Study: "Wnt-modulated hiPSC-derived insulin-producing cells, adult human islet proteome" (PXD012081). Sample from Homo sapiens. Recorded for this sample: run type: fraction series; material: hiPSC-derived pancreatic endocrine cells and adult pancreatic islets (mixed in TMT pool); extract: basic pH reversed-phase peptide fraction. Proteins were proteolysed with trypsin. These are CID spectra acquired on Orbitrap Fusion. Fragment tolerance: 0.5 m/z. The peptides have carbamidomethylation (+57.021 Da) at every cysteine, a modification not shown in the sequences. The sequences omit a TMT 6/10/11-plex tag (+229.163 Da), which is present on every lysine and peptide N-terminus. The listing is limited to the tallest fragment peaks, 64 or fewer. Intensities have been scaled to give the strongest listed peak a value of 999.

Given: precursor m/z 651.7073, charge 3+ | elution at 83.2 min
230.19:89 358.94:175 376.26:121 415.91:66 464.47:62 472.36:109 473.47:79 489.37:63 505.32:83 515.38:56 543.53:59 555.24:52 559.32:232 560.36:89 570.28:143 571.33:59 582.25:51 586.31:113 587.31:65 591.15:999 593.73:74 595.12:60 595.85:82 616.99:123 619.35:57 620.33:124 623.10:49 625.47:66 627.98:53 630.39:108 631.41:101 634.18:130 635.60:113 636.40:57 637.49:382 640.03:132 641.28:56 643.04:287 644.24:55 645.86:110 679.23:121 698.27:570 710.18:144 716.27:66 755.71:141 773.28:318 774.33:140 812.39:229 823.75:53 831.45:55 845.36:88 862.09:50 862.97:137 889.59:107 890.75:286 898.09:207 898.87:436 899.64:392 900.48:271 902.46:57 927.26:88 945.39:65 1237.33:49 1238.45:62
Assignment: TLDVDATYEIAKR
How sure: high
Other contenders: n/a
Mods: only the fixed ones | Elemental formula: C81[13C]8H147N19[15N]2O27 | Theoretical neutral mass: 1952.0984 Da | Explained intensity: 39% | Bond coverage: 7 of 12 | Protein match: DNA ligase 1 (LIG1, P18858) | Position in protein: 726-738 | Taxon: Homo sapiens | Measured neutral mass: 1952.100 Da | Order not shown by the fragments: V4-D5, A6-T7, I10-R13
Ions assigned:
230.19 89 none
358.94 175 y4^2
376.26 121 none
415.91 66 none
464.47 62 b7-18^2
472.36 109 none
473.47 79 none
489.37 63 none
505.32 83 none
515.38 56 y2-17
543.53 59 none
555.24 52 none
559.32 232 b3
560.36 89 b3 isotope
570.28 143 none
571.33 59 none
582.25 51 none
586.31 113 y3-17
587.31 65 none
591.15 999 y8^2
593.73 74 none
595.12 60 none
595.85 82 none
616.99 123 none
619.35 57 b9^2
620.33 124 none
623.10 49 none
625.47 66 none
627.98 53 none
630.39 108 a4
631.41 101 none
634.18 130 none
635.60 113 none
636.40 57 none
637.49 382 none
640.03 132 none
641.28 56 none
643.04 287 none
644.24 55 none
645.86 110 prec-18^3
679.23 121 none
698.27 570 y10^2
710.18 144 none
716.27 66 none
755.71 141 y11^2
773.28 318 b5
774.33 140 b5 isotope
812.39 229 y12^2
823.75 53 none
831.45 55 none
845.36 88 y5
862.09 50 none
862.97 137 none
889.59 107 none
890.75 286 none
898.09 207 none
898.87 436 none
899.64 392 none
900.48 271 none
902.46 57 none
927.26 88 none
945.39 65 b7
1237.33 49 none
1238.45 62 none